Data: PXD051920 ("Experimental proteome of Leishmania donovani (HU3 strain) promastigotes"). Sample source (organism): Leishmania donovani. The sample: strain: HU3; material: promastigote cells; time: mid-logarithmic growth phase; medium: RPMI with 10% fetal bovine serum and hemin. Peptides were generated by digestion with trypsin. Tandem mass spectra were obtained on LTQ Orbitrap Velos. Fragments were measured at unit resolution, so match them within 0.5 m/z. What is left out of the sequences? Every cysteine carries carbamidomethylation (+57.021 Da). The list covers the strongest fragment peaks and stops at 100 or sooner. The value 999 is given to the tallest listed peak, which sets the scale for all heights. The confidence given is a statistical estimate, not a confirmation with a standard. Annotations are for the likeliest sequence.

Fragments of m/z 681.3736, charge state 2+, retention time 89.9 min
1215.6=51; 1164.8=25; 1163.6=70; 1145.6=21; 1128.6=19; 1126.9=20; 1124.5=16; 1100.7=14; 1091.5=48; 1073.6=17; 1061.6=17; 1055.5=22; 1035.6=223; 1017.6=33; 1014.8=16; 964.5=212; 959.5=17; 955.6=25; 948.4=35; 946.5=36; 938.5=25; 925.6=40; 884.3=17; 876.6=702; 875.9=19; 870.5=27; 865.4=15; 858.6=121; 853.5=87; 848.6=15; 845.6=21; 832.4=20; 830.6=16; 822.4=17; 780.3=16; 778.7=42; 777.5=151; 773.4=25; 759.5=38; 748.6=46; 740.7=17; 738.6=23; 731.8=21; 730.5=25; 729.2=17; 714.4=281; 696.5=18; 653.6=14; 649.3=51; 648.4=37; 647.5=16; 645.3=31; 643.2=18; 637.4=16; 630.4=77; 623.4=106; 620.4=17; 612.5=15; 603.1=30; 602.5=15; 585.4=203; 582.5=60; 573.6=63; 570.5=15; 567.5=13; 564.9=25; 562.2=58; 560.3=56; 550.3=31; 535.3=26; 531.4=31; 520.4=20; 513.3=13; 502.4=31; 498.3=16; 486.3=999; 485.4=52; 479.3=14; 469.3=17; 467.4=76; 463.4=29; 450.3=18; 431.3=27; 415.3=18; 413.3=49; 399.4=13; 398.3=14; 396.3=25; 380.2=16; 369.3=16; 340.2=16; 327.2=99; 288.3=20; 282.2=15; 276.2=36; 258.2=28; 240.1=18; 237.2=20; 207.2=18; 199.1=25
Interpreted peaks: 276.2 y2 +EK, 486.3 y4 +PI, 585.4 y5 +V, 714.4 y6 +E, 964.5 y8 +SY, 1035.6 y9 +A, 1163.6 y10 +Q, 582.5 y10(2+), 199.1 b2 +VV, 327.2 b3 +Q, 485.4 b5 +AS, 648.4 b6 +Y, 777.5 b7 +E, 876.6 b8 +V, 1215.6 b11 +PIE, 258.2 y2-H2O, 946.5 y8-H2O, 1017.6 y9-H2O, 1145.6 y10-H2O, 467.4 b5-H2O, 630.4 b6-H2O, 759.5 b7-H2O, 858.6 b8-H2O, 955.6 b9-H2O, 1164.8 y10 isotope
Shortlist:
- VVQASYEVPIEK (confidence 0.99)
Mods: none
Molecular formula: C62H100N14O20
Calculated mass: 1360.7238 Da
Precursor mass error: +6.5 ppm
Share of listed intensity explained: 66%
Bonds covered: 9 of 11
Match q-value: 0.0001
Precursor neutral mass: 1360.733 Da
Order taken from the database: P9-I10